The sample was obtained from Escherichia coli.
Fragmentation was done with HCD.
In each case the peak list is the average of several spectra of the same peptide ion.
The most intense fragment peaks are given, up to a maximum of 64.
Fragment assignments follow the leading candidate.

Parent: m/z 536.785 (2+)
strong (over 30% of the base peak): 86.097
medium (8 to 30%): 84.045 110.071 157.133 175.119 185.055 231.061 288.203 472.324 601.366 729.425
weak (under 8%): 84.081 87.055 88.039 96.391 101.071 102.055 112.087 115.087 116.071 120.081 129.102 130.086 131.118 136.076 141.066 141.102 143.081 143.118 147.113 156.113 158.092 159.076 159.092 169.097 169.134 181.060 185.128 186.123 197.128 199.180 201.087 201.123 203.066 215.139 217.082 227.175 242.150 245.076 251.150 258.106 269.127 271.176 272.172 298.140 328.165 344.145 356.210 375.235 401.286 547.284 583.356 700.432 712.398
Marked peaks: 84.045: Imm-E-H2O, 86.097: Imm-L/I, 88.039: a1, 101.071: Imm-Q, 102.055: Imm-E, 112.087: Imm-R-NH3, 157.133: internal-AL-CO, 158.092: y1-NH3, 175.119: y1, 185.128: internal-AL, 199.180: internal-LI-CO, 201.087: internal-EA, 203.066: a2, 227.175: internal-LI, 231.061: b2, 242.150: internal-LQ, 258.106: internal-QE, 271.176: y2-NH3, 288.203: y2, 344.145: b3, 356.210: y6-H2O²⁺, 401.286: y3, 472.324: y4, 583.356: y5-H2O, 601.366: y5, 712.398: y6-NH3, 729.425: y6
Proposed sequence: DDLQEALIR
Match confidence: 99%
Mods: none
Monoisotopic mass: 1071.5560 Da
Backbone bonds with an ion: 7 of 8
Order taken from the database: none